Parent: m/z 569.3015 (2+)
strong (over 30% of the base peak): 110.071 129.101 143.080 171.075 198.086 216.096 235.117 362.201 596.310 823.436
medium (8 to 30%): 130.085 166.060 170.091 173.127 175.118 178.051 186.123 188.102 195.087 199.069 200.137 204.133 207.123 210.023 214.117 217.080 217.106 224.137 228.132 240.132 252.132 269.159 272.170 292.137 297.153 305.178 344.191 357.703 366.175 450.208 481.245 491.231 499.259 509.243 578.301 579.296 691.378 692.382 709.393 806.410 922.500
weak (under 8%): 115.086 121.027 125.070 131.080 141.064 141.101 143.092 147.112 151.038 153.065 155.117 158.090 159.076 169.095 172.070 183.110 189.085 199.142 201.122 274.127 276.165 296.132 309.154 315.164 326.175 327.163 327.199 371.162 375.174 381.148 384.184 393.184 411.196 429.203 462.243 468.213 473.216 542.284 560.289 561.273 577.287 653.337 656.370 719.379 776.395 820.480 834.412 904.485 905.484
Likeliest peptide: (+57.02)-GTVNLPHGTGK
Match probability: 70%
Competing matches: none of these - 30%
Precursor neutral mass: 1136.588 Da
Labelled peaks:
H immonium	110.071
y1-H2O	129.101
y1-NH3	130.085
int. GT-CO	131.080
int. GT-H2O	141.064
y1	147.112
int. GT	159.076
int. TV-CO	173.127
int. TV-H2O	183.110
y2-H2O	186.123
a2	188.102
int. HG	195.087
b2-H2O	198.086
int. NL-CO	200.137
int. TV	201.122
y2	204.133
int. PH-CO	207.123
int. VN	214.117
b2	216.096
int. NL	228.132
int. PH	235.117
int. PHG	292.137
int. HGT	296.132
b3-H2O	297.153
y3	305.178
b3	315.164
int. VNL	327.199
y4-H2O	344.191
y4	362.201
int. PHGT	393.184
b4-H2O	411.196
b4	429.203
int. PHGTG	450.208
int. NLPH	462.243
y5-H2O	481.245
y5	499.259
b5	542.284
prec-H2O++	560.289
y6-H2O	578.301
y6	596.310
y7-H2O	691.378
y7	709.393
b7	776.395
y8-NH3	806.410
y8	823.436
y9-H2O	904.485
y9-NH3	905.484
y9	922.500

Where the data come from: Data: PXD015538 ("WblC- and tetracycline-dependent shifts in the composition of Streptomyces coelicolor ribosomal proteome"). The sample analysed here came from Streptomyces coelicolor A3(2). The study tests whether the antibiotic-responsive transcription factor WblC (WhiB7) changes the protein composition of ribosomes during tetracycline stress in Streptomyces coelicolor. 70S ribosome fractions from untreated wild type, tetracycline-treated wild type and tetracycline-treated ΔwblC cells were compared by label-free quantitative proteomics. The digesting enzyme was trypsin. How were the spectra acquired? On Q Exactive, using HCD.